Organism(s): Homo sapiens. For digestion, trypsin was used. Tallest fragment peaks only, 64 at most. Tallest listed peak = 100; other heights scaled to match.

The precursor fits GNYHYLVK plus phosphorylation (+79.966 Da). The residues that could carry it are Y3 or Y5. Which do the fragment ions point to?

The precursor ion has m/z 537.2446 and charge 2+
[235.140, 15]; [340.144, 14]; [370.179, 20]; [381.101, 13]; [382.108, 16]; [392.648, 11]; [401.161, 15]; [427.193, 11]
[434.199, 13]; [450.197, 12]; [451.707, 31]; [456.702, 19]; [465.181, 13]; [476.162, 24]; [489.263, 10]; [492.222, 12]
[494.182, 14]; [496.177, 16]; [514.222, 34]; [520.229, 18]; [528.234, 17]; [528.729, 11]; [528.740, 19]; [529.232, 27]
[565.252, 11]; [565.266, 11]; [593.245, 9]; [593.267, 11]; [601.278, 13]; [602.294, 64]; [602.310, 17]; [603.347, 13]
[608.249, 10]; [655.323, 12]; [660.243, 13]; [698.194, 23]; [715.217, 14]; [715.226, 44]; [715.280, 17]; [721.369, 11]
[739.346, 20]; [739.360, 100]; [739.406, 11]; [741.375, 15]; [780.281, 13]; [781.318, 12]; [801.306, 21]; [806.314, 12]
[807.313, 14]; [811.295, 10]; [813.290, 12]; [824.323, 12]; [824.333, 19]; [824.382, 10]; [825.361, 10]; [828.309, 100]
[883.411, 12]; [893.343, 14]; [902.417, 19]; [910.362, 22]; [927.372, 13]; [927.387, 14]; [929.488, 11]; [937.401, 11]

y5 2+ at 370.179, y4 at 602.294 and y5 at 739.360: consistent with Y5, not with Y3. The position is Y5, as in GNYHY(ph)LVK.

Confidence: 99%
Assigned peaks:
370.179,y5 2+
451.707,y6 2+
494.182,internal HY(ph)L
528.234,p-H2O 2+
528.729,p-NH3 2+
528.740,p-H2O 2+ isotope
593.245,internal HY(ph)LV
602.294,y4
698.194,b5-NH3
715.226,b5
739.360,y5
811.295,b6-NH3
828.309,b6
902.417,y6
910.362,b7-NH3
927.372,b7